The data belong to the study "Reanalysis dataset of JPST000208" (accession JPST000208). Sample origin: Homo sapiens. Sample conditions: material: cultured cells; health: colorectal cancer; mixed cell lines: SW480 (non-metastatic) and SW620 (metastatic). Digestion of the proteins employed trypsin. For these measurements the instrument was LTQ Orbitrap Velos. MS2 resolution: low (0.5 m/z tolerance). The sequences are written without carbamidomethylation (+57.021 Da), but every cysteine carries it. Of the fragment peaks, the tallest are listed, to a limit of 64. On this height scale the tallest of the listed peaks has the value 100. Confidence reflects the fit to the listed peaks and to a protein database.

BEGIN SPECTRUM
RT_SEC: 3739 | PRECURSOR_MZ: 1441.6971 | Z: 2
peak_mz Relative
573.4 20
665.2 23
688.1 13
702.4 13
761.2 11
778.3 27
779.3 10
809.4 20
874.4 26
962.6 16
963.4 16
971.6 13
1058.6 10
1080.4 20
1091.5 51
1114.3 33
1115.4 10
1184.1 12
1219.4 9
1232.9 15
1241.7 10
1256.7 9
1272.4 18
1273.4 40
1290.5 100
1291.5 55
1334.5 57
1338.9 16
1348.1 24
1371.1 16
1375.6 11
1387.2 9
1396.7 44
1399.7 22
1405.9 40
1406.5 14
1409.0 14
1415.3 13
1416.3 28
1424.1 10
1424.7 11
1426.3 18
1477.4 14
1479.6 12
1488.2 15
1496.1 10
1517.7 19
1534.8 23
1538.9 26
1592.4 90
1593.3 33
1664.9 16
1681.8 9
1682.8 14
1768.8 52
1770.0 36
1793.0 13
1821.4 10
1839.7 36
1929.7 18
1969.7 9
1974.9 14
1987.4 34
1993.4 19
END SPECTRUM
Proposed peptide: SKGYAFIEFASFEDAKEALNSCNKR (99%)
Modifications: only the fixed ones
Precursor mass error: +3.2 ppm
Protein match: Nucleolin (NCL, P19338)
Protein positions: 522-546
Order not fixed by the main ion series: S1-K2, G3-I7, E8-F9, A18-L19, N20-R25
Fragment matches: {"761.2": "y6-NH3", "778.3": "y6", "779.3": "y6 iso1", "874.4": "y7-NH3", "962.6": "y8", "1058.6": "y18++", "1091.5": "y9", "1114.3": "b10", "1115.4": "b10 iso1", "1219.4": "y10", "1290.5": "y11", "1291.5": "y11 iso1", "1334.5": "y23++", "1405.9": "y12", "1517.7": "y13-NH3", "1534.8": "y13", "1592.4": "b14", "1593.3": "b14 iso1", "1681.8": "y14", "1768.8": "y15", "1839.7": "y16", "1974.9": "b18-NH3"}